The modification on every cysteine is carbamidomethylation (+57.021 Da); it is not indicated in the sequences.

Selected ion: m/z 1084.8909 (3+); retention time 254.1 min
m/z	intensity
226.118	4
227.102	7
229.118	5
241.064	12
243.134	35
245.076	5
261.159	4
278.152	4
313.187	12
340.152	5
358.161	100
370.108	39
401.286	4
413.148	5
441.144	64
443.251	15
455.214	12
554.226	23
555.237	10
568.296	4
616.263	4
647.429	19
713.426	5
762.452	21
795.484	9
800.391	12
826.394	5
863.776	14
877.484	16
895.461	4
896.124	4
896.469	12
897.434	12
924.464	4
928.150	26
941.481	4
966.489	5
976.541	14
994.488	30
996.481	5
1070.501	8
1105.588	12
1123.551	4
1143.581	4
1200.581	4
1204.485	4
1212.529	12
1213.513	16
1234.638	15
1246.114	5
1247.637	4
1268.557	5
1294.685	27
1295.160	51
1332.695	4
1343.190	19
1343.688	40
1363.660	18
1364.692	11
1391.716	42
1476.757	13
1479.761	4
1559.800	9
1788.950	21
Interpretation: LEDLPPPPEYELAPSKLEEEVDDVFLIR (0.99)
Molecular formula: C149H230N32O49
Calculated monoisotopic mass: 3251.6489 Da
Mass error: +0.6 ppm
Explained intensity: 51%
Protein match: G-rich sequence factor 1 (GRSF1, Q12849)
Residues: 126-153
Organism: Homo sapiens
Assignments:
227.102 → int(PE)
229.118 → int(DL)
243.134 → b2
245.076 → int(ED)
261.159 → int(FL)
313.187 → int(PSK)
340.152 → b3-H2O
358.161 → b3
401.286 → y3
455.214 → int(EDLP)
568.296 → b5
616.263 → int(PPEYE)
647.429 → y5
762.452 → y6
877.484 → y7
976.541 → y8
1105.588 → y9
1234.638 → y10
1246.114 → b22^2
1294.685 → y22^2
1343.190 → y23^2
1343.688 → y23^2 isotope
1363.660 → y11
1391.716 → y24^2
1476.757 → y12
1788.950 → y15

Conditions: This one is from Homo sapiens. Experimental condition: material: colon mucosa biopsy; clinical group: rheumatoid arthritis, gastrointestinal healthy; method: label-free LC-MS/MS, Q Exactive Plus, positive DDA. Fragmentation mode: HCD.